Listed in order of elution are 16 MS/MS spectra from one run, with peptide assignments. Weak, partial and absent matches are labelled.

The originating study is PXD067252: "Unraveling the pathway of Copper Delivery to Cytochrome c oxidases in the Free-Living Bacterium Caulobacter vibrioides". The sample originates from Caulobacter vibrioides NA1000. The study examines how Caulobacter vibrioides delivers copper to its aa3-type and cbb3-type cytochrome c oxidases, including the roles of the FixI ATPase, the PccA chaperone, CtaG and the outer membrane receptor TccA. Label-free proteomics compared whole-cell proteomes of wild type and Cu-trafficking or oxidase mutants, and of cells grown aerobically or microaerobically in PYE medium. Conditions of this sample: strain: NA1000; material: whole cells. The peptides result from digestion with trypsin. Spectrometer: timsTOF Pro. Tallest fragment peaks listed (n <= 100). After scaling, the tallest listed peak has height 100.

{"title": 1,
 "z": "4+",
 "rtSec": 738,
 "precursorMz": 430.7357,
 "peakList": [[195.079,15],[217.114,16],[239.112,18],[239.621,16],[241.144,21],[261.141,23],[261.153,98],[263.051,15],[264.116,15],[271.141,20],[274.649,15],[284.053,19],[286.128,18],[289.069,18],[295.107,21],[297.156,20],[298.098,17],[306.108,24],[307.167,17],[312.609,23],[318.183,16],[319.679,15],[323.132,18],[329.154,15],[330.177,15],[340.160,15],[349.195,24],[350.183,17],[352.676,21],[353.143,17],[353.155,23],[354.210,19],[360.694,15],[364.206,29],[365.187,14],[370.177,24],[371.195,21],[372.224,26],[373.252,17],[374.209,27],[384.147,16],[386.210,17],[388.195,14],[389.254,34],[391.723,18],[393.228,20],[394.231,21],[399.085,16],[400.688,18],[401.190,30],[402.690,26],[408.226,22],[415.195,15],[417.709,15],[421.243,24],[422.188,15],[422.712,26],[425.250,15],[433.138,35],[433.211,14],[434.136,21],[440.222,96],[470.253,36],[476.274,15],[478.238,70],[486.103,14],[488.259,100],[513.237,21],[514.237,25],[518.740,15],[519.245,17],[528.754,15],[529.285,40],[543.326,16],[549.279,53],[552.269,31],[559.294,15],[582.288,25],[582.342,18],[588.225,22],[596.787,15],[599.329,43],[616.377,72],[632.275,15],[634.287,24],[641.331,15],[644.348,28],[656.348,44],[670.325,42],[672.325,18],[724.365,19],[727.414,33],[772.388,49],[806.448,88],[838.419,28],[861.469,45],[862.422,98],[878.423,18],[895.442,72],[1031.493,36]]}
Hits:
1. HTKPTQADPQGGIKNK | 90%
Peak identities:
mz,ion
862.42,b8-NH3
261.15,y2
440.22,b8²⁺
616.38,y6
470.25,y9-NH3²⁺
389.25,y3
727.41,y7-NH3
364.21,y7-NH3²⁺
372.22,y3-NH3
349.20,b3-H2O
421.24,y8²⁺
239.11,b2
350.18,b3-NH3
340.16,internal PQGG
274.65,b5-NH3²⁺

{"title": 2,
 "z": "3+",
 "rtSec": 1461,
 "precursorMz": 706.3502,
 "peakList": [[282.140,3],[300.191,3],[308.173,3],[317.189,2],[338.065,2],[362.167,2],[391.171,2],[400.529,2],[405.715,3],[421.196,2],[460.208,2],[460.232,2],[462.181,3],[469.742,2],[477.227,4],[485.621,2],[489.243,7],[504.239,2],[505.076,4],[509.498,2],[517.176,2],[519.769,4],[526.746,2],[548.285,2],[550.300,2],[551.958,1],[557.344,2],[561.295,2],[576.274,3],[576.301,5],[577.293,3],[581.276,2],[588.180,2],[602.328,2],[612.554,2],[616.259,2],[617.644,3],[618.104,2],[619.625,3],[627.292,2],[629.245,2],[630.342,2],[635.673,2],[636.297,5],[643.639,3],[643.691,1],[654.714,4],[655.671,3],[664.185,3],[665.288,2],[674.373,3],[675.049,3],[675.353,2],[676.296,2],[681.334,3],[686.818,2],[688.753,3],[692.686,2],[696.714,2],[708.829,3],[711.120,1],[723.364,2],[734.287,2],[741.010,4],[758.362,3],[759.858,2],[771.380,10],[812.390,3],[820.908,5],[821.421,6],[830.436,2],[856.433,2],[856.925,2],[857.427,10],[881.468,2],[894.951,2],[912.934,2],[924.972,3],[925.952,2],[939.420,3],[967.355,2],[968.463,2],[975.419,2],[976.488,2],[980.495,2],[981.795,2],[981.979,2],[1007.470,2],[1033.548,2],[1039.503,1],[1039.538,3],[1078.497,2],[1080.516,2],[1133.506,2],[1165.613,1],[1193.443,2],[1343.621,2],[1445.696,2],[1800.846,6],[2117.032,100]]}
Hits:
1. GPNHAVVTAC(cam)ATGAHAIGDAAR | 99%
Peak identities:
mz,ion
2117.03,p
771.38,y16²⁺
489.24,y5
1800.85,b19
820.91,y17²⁺
477.23,b5
758.36,b16²⁺
812.39,y17-NH3²⁺
405.72,y8²⁺
1039.54,y11
924.97,y19²⁺
675.35,b7
981.98,y20²⁺
627.29,y13-NH3²⁺
602.33,y6
856.43,y18²⁺
504.24,b10²⁺
1078.50,b11
881.47,y9
469.74,y10²⁺
317.19,y3
581.28,b12-H2O²⁺
1007.47,b10

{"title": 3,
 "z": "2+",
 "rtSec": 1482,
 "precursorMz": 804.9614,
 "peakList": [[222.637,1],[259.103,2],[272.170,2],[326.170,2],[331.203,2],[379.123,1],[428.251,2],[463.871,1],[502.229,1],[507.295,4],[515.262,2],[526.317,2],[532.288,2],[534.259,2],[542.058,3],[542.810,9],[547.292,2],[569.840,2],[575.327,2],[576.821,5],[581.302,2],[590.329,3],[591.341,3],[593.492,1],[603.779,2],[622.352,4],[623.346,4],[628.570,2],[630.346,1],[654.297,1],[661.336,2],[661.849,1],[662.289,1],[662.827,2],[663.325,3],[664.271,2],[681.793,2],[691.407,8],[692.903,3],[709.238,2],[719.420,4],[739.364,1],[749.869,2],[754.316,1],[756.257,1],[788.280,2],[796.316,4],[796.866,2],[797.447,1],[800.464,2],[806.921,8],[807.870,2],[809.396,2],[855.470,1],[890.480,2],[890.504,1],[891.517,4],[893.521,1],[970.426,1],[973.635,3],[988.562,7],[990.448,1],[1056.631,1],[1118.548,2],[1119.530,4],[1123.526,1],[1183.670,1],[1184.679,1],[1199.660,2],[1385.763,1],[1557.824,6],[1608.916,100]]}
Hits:
1. VEPTPRPIPPPPPSK | 90%
Peak identities:
mz,ion
1608.92,p
542.81,b10²⁺
622.35,y6
719.42,y7
507.30,y5-H2O
591.34,b11²⁺
428.25,y4
331.20,y3
326.17,b3
890.50,b8

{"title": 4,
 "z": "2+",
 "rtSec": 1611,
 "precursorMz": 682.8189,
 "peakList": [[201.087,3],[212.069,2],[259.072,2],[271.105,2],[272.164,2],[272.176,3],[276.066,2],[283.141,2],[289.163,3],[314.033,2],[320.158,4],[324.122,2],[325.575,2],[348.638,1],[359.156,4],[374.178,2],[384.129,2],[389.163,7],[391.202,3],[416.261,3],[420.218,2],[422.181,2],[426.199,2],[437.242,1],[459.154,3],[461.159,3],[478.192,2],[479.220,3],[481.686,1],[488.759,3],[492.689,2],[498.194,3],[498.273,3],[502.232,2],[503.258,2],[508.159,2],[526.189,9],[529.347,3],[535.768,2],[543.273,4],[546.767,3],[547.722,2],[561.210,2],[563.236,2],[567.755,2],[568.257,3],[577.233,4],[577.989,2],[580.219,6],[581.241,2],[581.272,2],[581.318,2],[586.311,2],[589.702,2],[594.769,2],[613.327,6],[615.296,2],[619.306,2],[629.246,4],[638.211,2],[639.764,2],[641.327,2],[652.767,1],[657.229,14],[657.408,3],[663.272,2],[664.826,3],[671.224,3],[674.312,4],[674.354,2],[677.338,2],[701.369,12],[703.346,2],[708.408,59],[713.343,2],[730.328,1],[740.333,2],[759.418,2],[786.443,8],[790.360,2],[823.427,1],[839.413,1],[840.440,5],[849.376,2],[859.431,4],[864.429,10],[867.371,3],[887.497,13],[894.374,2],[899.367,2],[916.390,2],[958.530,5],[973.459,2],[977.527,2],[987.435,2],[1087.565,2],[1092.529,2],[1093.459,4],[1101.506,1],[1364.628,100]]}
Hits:
1. SADDHMPLPEPR | 90%
Peak identities:
mz,ion
1364.63,p
708.41,y6
657.23,b6
526.19,b5
674.31,p-NH3²⁺
1093.46,b10
498.27,y4
272.18,y2
488.76,y8²⁺
498.19,a5
867.37,b8
420.22,y7²⁺
594.77,y10-H2O²⁺
437.24,internal PLPE

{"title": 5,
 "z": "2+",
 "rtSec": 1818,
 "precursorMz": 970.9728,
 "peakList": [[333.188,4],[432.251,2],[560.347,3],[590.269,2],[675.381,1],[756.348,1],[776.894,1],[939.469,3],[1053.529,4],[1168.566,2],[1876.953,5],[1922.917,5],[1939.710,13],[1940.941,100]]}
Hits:
1. EM(ox)LQAAIDYSQDKVTGR | 90%
Peak identities:
mz,ion
1940.94,p
1053.53,y9
333.19,y3
560.35,y5
1168.57,y10
432.25,y4
675.38,y6
756.35,b7-NH3

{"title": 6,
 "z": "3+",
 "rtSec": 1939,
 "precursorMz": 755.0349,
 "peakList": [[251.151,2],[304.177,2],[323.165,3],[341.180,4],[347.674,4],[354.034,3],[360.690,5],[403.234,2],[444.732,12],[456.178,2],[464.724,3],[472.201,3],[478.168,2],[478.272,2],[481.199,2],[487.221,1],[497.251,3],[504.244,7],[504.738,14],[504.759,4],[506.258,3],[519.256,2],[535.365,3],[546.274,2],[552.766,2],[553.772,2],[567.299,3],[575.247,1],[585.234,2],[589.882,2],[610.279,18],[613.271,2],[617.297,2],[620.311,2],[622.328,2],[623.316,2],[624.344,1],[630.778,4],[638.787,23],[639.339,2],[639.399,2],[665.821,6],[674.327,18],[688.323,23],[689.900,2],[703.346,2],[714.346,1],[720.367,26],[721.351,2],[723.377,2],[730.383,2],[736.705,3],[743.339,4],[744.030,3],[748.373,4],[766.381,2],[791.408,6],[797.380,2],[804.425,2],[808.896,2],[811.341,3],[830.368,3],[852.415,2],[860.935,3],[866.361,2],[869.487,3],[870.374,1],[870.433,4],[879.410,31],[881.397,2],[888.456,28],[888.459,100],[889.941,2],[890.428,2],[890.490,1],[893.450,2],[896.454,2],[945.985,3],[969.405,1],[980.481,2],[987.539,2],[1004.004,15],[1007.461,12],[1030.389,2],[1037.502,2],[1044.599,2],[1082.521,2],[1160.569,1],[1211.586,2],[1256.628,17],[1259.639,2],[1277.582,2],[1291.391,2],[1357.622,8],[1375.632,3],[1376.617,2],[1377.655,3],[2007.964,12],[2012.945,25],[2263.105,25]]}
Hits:
1. HLASHFADQPDGVPAPGLYDR | 99%
Peak identities:
mz,ion
888.46,y8
879.41,b8
720.37,y6
2263.11,p
2012.95,y19
638.79,b12²⁺
688.32,b13²⁺
610.28,b11²⁺
1256.63,y12
444.73,y8²⁺
1007.46,b9
1357.62,b13-H2O
504.24,b9²⁺
791.41,y7
360.69,y6²⁺
1375.63,b13
304.18,b3-H2O
546.27,b5
620.31,y12-NH3²⁺
251.15,b2
703.35,y6-NH3
623.32,y5
987.54,y9
552.77,b10²⁺

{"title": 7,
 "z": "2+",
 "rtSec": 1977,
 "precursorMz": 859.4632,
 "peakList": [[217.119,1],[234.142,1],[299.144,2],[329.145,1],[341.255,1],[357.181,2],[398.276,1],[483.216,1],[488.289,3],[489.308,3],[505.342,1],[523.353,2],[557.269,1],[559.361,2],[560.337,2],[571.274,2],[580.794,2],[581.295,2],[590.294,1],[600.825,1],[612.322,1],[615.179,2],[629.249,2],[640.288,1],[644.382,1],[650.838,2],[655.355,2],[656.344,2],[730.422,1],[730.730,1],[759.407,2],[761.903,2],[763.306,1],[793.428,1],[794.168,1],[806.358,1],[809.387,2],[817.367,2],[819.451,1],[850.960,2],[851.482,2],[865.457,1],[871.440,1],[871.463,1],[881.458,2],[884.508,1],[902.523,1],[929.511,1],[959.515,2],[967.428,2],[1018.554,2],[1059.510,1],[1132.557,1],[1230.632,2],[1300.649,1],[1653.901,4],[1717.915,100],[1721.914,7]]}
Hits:
1. KVLM(ox)VGDGLNDAAALSK | 90%
Peak identities:
mz,ion
1717.92,p
488.29,b4
489.31,y5
560.34,y6
959.52,y10
1230.63,y13
850.96,p-NH3²⁺
759.41,b7
571.27,b11-NH3²⁺
650.84,b13²⁺
234.14,y2
217.12,y2-NH3
341.26,b3
929.51,b9
644.38,b6
1300.65,b13

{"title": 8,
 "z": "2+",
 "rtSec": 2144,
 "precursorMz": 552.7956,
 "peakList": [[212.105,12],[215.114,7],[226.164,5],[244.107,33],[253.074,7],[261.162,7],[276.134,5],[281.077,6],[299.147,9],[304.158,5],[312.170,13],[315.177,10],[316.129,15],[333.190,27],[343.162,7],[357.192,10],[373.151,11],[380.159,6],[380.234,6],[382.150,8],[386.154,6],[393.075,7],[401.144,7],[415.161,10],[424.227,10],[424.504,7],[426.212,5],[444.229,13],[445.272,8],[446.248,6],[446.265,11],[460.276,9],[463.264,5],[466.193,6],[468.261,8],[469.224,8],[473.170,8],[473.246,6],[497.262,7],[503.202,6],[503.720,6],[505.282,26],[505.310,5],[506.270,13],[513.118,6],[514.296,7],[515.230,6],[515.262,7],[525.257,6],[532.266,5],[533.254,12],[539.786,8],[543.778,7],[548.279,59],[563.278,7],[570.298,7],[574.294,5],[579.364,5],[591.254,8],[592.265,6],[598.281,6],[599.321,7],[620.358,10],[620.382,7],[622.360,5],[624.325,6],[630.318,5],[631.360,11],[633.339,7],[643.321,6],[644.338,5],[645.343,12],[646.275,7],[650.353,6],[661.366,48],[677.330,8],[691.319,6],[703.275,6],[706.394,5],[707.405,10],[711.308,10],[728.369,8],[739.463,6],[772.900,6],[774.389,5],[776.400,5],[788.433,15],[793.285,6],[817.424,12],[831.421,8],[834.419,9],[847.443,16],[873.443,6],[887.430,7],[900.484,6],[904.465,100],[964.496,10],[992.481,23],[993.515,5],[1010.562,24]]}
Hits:
1. TVGWISQWK | 99%
Peak identities:
mz,ion
904.47,y7
548.28,y4
661.37,y5
333.19,y2
847.44,y6
444.23,b4
357.19,internal GWI
424.23,y6²⁺
887.43,y7-NH3
515.26,internal WISQ
426.21,b4-H2O
644.34,b6

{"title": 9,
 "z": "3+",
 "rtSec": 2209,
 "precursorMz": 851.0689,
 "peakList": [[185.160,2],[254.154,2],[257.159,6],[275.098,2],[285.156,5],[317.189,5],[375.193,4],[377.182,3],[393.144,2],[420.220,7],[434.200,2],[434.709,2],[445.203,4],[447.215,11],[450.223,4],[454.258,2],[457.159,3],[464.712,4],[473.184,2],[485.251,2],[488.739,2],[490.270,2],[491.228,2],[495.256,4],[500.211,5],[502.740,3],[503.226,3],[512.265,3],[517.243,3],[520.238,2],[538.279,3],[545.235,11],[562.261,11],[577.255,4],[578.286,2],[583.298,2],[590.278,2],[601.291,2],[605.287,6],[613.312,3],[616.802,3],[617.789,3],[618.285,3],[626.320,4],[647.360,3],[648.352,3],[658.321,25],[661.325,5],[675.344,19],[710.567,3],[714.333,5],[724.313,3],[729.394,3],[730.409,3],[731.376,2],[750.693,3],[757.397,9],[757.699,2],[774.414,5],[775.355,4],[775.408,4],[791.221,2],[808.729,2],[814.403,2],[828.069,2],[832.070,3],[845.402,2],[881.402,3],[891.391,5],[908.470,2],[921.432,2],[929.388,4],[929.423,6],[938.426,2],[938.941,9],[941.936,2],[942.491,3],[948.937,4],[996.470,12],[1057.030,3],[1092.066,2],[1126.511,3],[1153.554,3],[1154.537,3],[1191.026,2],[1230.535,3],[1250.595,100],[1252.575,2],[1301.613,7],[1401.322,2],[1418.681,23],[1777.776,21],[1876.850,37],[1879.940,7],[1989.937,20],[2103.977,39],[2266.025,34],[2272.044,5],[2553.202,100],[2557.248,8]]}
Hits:
1. AGGVYNLVDDEPAPPQDVMEHAAR | 99%
Peak identities:
mz,ion
1250.60,y11
2103.98,y19
1876.85,y17
658.32,b7-NH3
1418.68,y13
1777.78,y16
1989.94,y18
675.34,b7
562.26,b6
545.24,b6-NH3
757.40,b8-NH3
938.94,y17²⁺
1301.61,b13
257.16,a4
661.33,y12²⁺
774.41,b8
317.19,y3
714.33,y6
285.16,b4
464.71,y8²⁺
377.18,internal VYN
457.16,internal DDEP
616.80,y11-H2O²⁺
1153.55,y10
454.26,y4
520.24,y9-NH3²⁺
583.30,y5
845.40,p-NH3³⁺
434.20,internal GVYN
490.27,internal VYNL

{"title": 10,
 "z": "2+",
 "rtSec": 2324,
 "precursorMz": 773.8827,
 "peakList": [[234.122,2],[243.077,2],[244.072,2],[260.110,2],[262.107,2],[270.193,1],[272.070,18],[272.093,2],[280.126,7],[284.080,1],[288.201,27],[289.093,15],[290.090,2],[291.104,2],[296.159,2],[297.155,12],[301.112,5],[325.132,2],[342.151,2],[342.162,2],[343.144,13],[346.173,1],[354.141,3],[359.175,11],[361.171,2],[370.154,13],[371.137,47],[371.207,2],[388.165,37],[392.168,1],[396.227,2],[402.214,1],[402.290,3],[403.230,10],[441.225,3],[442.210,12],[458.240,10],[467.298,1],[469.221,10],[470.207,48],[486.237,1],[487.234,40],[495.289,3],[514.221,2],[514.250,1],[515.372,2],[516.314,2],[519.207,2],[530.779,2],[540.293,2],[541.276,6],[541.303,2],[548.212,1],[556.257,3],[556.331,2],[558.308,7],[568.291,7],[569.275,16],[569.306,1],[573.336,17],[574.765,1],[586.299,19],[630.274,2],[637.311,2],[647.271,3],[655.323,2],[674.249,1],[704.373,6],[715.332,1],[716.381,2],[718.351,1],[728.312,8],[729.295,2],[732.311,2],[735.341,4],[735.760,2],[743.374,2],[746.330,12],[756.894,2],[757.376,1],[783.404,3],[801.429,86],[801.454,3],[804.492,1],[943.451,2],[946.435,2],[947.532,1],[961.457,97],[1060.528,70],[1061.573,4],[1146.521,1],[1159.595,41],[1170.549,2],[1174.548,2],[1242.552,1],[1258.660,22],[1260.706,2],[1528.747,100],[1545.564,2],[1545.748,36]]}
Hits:
1. QC(cam)VVVC(cam)PMGIDIR | 99%
Peak identities:
mz,ion
961.46,y8
801.43,y7
1060.53,y9
470.21,b4-NH3
371.14,b3-NH3
1159.60,y10
487.23,b4
388.17,b3
288.20,y2
1258.66,y11
586.30,b5
272.07,b2-NH3
573.34,y5
569.28,b5-NH3
289.09,b2
370.15,b3-H2O
746.33,b6
359.18,internal C(cam)VV
403.23,y3
458.24,internal C(cam)VVV
469.22,b4-H2O
728.31,b6-H2O
558.31,a5
568.29,b5-H2O
704.37,y6
943.45,y8-H2O
516.31,y4
270.19,y2-H2O

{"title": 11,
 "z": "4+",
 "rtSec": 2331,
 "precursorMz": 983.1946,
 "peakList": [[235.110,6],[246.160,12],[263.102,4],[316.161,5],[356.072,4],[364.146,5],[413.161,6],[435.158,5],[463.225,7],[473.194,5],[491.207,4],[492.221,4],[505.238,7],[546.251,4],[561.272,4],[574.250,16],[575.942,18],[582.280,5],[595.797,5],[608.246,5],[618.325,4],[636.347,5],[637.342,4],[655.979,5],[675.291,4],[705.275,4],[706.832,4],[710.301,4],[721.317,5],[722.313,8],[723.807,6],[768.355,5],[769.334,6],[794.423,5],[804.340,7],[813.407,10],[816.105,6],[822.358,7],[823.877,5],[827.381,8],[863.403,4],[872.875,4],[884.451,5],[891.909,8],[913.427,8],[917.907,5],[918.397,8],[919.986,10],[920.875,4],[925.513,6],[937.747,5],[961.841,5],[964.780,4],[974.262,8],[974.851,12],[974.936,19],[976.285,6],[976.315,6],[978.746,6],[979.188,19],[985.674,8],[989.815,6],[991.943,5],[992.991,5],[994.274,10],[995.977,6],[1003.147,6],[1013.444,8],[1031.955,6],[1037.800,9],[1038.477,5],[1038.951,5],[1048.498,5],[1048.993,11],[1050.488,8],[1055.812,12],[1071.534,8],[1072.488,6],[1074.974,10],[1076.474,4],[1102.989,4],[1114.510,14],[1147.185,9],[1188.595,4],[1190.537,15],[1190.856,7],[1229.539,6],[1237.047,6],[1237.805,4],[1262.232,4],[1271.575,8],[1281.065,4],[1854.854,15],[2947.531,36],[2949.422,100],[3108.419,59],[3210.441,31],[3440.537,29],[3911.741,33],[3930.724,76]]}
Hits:
1. FDVETETPIRGPDGC(cam)C(cam)IEAGPDEIGEC(cam)IGHIGSDAR | 45%
2. FDVETETPIRGPDGC(cam)C(cam)IEAGPEEVGEC(cam)IGHIGSDAR | 45%
The evidence is split between these peptides.
Peak identities (first sequence):
mz,ion
3108.42,y29
575.94,y16³⁺
574.25,b5-H2O
1190.54,b33³⁺
246.16,y2
1048.99,y20²⁺ 13C
1147.19,y32³⁺
1271.58,y12
891.91,y17²⁺
505.24,y5
463.23,a4
804.34,b7-H2O
822.36,b7
1237.05,y23²⁺
235.11,a2
991.94,y19²⁺
473.19,b4-H2O
721.32,b6
1048.50,y20²⁺
636.35,internal PIRGPD
917.91,b16²⁺
1038.95,b18²⁺
263.10,b2
618.33,y6
863.40,y16²⁺
1102.99,b20²⁺
491.21,b4
1188.60,b10

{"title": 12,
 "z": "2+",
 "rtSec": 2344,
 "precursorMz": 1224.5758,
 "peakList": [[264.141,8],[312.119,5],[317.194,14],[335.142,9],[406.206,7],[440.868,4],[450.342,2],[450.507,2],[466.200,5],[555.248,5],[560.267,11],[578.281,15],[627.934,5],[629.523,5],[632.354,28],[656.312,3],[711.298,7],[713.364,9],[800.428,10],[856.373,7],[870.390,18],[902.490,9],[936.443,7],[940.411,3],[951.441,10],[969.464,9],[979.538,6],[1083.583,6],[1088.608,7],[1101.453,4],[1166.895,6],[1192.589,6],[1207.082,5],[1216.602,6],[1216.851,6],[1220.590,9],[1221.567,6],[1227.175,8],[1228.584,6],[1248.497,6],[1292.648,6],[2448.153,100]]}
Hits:
1. LTAEYYEVSTAM(ox)DGPTALAMAAR | 85%
Peak identities:
mz,ion
2448.15,p
632.35,y6
870.39,b7
578.28,b5
317.19,y3
560.27,b5-H2O
951.44,b8-H2O
1220.59,y12
969.46,b8
1228.58,b11
555.25,internal YYEV

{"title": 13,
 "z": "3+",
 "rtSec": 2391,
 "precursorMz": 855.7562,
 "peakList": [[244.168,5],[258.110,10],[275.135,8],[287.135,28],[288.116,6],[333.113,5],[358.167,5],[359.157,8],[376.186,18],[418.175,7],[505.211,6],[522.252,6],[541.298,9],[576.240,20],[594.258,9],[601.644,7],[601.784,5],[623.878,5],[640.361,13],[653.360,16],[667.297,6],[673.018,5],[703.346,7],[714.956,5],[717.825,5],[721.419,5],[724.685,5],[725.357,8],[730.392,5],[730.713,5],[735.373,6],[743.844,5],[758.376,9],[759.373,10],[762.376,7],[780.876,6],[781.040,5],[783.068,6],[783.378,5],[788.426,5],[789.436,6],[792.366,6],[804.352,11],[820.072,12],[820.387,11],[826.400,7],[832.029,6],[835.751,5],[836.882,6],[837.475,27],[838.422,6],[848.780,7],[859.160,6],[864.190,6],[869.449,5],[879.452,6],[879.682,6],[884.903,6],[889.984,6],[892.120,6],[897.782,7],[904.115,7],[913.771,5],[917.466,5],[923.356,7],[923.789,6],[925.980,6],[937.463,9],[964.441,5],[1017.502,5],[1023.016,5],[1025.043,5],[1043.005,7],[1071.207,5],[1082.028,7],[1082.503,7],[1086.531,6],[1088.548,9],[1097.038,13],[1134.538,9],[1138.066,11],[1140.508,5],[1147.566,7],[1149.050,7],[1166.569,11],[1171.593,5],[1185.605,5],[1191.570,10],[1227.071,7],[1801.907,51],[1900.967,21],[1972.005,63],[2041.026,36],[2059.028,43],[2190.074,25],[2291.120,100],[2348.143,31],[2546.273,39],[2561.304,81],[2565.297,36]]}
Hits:
1. LALGEGVEKKQDDFAAEVASMTGQA | 90%
Peak identities:
mz,ion
2291.12,b22
1972.01,b19
1801.91,b17
2059.03,b20
2041.03,b20-H2O
2348.14,b23
287.14,internal TGQ
2190.07,b21
1900.97,b18
576.24,y6-H2O
376.19,y4
640.36,b7
258.11,y3-NH3
594.26,y6
541.30,b6
359.16,y4-NH3
275.14,y3
418.18,internal MTGQ
1086.53,b21-H2O²⁺
964.44,y10

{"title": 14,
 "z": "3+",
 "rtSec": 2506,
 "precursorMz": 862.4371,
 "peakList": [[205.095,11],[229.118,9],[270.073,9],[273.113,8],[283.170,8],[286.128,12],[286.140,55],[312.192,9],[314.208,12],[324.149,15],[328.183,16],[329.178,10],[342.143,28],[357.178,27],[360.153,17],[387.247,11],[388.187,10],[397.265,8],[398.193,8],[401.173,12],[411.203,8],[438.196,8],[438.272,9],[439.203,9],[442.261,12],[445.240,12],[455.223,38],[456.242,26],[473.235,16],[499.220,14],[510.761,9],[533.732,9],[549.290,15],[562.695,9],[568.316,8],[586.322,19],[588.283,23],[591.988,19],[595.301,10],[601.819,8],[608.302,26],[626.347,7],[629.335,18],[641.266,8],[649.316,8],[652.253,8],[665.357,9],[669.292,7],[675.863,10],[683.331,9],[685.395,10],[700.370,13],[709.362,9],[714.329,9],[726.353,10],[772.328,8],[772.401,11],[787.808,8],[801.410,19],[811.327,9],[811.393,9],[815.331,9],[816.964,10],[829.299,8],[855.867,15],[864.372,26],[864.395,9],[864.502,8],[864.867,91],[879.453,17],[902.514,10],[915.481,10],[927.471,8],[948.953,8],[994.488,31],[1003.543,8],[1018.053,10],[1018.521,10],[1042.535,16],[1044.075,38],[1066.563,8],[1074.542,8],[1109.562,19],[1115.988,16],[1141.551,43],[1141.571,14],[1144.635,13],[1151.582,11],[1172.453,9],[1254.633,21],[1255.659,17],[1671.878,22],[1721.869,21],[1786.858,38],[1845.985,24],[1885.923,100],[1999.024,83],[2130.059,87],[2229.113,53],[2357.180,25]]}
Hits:
1. DLGAVMLVDAGGIQENEVESLNRR | 90%
Peak identities:
mz,ion
1885.92,y17
2130.06,y19
1999.02,y18
286.14,b3
2229.11,y20
1786.86,y16
357.18,b4
456.24,b5
2357.18,y22
1042.54,b11
1141.57,y21-H2O²⁺
700.37,b7
772.40,y13²⁺
229.12,b2

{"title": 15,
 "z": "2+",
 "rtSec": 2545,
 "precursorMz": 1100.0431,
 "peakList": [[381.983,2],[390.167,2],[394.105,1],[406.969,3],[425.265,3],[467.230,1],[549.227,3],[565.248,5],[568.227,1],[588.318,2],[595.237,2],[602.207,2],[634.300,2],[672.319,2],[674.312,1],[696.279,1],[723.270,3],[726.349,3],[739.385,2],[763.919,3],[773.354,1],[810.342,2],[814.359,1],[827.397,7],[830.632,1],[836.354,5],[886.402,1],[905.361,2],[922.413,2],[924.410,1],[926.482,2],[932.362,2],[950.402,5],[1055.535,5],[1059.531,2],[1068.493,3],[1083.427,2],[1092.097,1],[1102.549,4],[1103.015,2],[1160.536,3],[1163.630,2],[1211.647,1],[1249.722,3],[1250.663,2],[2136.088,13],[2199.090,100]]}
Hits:
1. DM(ox)AM(ox)LEINPLIVTADDHLR | 90%
Peak identities:
mz,ion
2199.09,p
827.40,y7
836.35,b7
950.40,b8
723.27,b6
425.27,y3
726.35,y6
1160.54,b10
926.48,y8
886.40,b8-CH4SO

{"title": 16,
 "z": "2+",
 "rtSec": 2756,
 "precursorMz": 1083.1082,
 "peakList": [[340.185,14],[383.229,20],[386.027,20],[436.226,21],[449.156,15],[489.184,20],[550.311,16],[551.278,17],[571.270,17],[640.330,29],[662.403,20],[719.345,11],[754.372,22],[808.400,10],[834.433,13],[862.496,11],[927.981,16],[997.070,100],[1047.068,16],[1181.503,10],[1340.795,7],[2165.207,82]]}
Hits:
1. TAPLEQNAPVLVALAQIFNR | 90%
Peak identities:
mz,ion
997.07,y18²⁺
2165.21,p
640.33,b6
754.37,b7
436.23,y3
662.40,y12-NH3²⁺
383.23,b4
340.19,internal PLE
1340.80,y12